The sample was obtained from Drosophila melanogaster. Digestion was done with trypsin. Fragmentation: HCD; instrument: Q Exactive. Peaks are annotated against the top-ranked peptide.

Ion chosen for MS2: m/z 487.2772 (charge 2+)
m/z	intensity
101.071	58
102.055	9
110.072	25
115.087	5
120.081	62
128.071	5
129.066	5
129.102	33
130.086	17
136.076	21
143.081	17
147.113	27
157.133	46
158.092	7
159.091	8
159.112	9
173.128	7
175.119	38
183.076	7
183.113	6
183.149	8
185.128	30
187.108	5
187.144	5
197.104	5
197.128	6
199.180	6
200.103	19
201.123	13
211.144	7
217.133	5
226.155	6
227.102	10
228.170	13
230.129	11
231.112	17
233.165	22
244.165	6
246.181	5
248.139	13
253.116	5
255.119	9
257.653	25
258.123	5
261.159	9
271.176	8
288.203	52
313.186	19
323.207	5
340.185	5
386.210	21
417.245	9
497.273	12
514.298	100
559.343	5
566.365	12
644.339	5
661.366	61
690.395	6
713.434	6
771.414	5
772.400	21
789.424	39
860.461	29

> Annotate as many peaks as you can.
175.119 y1 +R, 288.203 y2 +L, 417.245 y3 +E, 514.298 y4 +P, 257.653 y4^2, 661.366 y5 +F, 789.424 y6 +Q, 860.461 y7 +A, 185.128 b2 +LA, 313.186 b3 +Q, 158.092 y1-NH3, 271.176 y2-NH3, 497.273 y4-NH3, 644.339 y5-NH3, 771.414 y6-H2O, 772.400 y6-NH3, 386.210 y6-H2O^2, 157.133 a2, 200.103 int AQ, 227.102 int PE, 340.185 int PEL, 101.071 imm Q, 102.055 imm E, 120.081 imm F

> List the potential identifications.
LAQFPELR
How sure: 99%
Other candidates: none in contention

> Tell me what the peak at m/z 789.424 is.
At m/z 789.424 the ion is y6, which denotes the last 6 residues (QFPELR), charge 1+.

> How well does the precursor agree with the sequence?
m/z calculated: 487.2769. Resulting error: +0.6 ppm.

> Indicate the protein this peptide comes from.
ATP-dependent RNA helicase (cg5800, Q9VX34), residues 479 to 486.

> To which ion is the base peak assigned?
It is y4 at m/z 514.298: the last 4 residues (PELR), charge 1+.